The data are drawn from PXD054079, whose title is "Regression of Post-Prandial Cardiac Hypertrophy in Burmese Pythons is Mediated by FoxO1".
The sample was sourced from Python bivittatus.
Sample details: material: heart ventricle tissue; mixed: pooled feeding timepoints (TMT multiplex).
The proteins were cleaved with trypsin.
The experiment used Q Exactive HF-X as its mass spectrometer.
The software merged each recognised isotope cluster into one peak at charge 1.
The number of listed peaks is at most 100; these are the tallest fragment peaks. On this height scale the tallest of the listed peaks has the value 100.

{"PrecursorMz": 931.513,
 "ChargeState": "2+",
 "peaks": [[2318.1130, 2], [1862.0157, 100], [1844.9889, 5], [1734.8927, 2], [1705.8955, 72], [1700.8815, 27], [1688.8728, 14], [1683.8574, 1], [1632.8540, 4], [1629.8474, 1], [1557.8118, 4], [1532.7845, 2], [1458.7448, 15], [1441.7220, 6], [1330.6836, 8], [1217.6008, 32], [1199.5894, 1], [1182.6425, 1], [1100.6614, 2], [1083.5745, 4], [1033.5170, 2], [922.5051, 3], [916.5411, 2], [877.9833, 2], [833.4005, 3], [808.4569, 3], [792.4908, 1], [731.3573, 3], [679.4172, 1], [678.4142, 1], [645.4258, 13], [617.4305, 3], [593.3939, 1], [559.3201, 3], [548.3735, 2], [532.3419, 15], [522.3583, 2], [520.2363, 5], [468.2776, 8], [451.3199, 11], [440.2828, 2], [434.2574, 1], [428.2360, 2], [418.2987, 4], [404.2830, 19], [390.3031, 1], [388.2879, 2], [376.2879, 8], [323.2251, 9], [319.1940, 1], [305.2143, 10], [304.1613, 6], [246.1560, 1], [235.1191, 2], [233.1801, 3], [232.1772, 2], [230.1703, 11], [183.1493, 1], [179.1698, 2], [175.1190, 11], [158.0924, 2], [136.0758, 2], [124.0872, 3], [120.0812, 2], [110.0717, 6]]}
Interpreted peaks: 175.1190 y(1) +R, 304.1613 y(2) +E, 520.2363 y(4) +SE, 833.4005 y(7) +ALE, 1033.5170 y(9) +SL, 1217.6008 y(11) +PS, 1330.6836 y(12) +L, 1458.7448 y(13) +Q, 404.2830 b(1) +(+304.21)-V, 532.3419 b(2) +Q, 645.4258 b(3) +L, 916.5411 b(6) +PSS, 1100.6614 b(8) +LA, 158.0924 y(1)-NH3, 1199.5894 y(11)-H2O, 1441.7220 y(13)-NH3, 376.2879 a(1), 617.4305 a(3), 922.5051 prec-H2O++, 1862.0157 prec, 305.2143 tag ion
Putative peptide: (+304.21)-VQLPSSLALESEER, probability 99%
Modified residues: a TMTpro tag on the N-terminus | Molecular formula: C74[13C]7H137N19[15N]2O28 | Calculated mass: 1861.0117 Da | Matched intensity: 53% | Backbone bonds with an ion: 10 of 13 | Protein's organism: Python bivittatus | Precursor neutral mass: 1861.011 Da